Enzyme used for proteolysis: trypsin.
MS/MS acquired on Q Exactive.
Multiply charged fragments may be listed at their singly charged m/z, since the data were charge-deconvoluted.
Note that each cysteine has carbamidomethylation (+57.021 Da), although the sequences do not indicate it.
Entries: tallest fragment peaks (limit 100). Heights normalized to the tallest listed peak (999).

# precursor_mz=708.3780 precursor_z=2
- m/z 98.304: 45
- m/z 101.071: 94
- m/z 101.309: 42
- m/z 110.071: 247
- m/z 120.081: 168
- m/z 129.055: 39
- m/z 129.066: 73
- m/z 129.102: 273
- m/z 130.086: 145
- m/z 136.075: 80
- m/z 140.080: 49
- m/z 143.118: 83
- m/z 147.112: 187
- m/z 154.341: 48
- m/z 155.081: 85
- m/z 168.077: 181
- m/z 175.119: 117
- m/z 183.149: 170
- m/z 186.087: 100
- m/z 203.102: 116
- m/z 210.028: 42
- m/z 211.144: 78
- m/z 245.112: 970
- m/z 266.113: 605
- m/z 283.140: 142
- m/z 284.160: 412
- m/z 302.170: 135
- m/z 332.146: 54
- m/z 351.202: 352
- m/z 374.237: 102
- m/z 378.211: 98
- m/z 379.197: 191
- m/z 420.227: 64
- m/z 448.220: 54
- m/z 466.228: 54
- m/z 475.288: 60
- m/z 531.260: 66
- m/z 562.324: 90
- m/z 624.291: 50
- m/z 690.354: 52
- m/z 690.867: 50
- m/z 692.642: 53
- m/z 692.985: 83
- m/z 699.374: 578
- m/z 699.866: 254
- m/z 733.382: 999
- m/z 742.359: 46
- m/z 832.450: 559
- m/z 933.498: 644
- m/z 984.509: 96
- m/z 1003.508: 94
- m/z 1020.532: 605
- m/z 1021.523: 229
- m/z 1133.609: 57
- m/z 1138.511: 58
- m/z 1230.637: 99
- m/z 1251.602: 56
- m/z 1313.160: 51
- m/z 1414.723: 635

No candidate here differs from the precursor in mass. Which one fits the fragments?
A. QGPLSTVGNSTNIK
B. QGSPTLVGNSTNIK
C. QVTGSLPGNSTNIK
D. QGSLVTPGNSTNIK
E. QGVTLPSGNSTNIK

Candidate A: QGPLSTVGNSTNIK.

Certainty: very high
Marked peaks: y1 = 147.112 | y3 = 374.237 | y4 = 475.288 | y5 = 562.324 | y7 = 733.382 | y8 = 832.450 | y9 = 933.498 | y10 = 1020.532 | y11 = 1133.609 | b2 = 186.087 | b3 = 283.140 | y1-H2O = 129.102 | y1-NH3 = 130.086 | y10-NH3 = 1003.508 | b2-H2O = 168.077 | b3-NH3 = 266.113 | b4-H2O = 378.211 | b4-NH3 = 379.197 | b5-NH3 = 466.228 | a1 = 101.071 | precursor-H2O^2+ = 699.374 | precursor-NH3^2+ = 699.866 | internal GP = 155.081 | internal PL-CO = 183.149 | internal PL = 211.144 | internal LST-H2O = 284.160 | internal LST = 302.170